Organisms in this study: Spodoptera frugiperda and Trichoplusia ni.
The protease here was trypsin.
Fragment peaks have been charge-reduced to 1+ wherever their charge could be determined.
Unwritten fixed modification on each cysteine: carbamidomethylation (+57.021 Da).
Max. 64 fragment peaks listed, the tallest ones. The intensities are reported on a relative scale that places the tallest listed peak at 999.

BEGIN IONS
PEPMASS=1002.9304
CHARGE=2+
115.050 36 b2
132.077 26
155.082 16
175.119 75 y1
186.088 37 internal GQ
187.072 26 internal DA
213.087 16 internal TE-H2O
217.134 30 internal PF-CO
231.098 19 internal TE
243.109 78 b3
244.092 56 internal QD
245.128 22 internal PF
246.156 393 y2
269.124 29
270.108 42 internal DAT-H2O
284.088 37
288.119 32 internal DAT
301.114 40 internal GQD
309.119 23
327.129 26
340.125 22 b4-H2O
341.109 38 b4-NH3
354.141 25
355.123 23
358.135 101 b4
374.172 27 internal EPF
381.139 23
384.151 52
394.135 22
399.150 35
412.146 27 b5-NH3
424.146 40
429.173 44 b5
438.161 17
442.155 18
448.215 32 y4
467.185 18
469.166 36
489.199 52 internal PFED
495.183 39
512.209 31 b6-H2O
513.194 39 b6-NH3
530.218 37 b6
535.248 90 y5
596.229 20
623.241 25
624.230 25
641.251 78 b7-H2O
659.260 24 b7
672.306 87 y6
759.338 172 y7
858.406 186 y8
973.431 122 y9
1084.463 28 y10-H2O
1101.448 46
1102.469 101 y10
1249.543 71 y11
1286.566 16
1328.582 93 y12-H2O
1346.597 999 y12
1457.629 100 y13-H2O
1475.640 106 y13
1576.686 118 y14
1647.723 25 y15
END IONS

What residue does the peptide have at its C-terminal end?
Arginine, i.e. R.

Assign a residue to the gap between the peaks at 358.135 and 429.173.
The residue matching the gap of 71.038 is alanine (A), residue mass 71.037.

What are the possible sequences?
  GGQDATEPFEDVSHSSDAR - 99%

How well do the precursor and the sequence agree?
The computed m/z is 1002.9301; the error is therefore +0.3 ppm.

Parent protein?
Cytochrome b5 (LOC118263112, A0A2H1VTT2, Spodoptera frugiperda), residues 53 to 71.